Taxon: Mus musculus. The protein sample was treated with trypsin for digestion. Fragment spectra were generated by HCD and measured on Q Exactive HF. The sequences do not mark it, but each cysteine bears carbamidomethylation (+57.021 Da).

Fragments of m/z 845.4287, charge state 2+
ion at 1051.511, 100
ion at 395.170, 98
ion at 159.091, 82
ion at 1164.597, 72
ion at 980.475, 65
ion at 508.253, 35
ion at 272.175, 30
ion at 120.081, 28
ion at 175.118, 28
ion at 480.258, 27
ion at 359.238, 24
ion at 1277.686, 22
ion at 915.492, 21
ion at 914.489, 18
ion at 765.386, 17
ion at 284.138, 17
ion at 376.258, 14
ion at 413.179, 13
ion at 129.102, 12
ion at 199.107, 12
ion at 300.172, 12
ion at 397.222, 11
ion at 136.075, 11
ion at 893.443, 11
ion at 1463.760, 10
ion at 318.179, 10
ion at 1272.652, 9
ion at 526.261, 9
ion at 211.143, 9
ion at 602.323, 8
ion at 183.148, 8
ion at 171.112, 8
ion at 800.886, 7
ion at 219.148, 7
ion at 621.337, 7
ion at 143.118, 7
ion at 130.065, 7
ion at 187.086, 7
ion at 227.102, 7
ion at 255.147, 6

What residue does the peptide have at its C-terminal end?
Arginine, symbol R.

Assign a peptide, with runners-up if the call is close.
  EPWLLASQYQDAIR, probability 99%

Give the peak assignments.
immonium Y 136.075
immonium W 159.091
y1 175.118
a2 199.107
b2 227.102
int. WL-CO 272.175
int. PW 284.138
int. WL 300.172
y3 359.238
b3-H2O 395.170
int. PWL 397.222
b3 413.179
b4-H2O 508.253
b4 526.261
y5 602.323
b5-H2O 621.337
y6 765.386
y7 893.443
y8 980.475
y9 1051.511
y10 1164.597
y11 1277.686
y12 1463.760

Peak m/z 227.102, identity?
The annotation at m/z 227.102 is b2, which stands for the first 2 residues (EP), charge 1+.

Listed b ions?
b2, b3 and b4.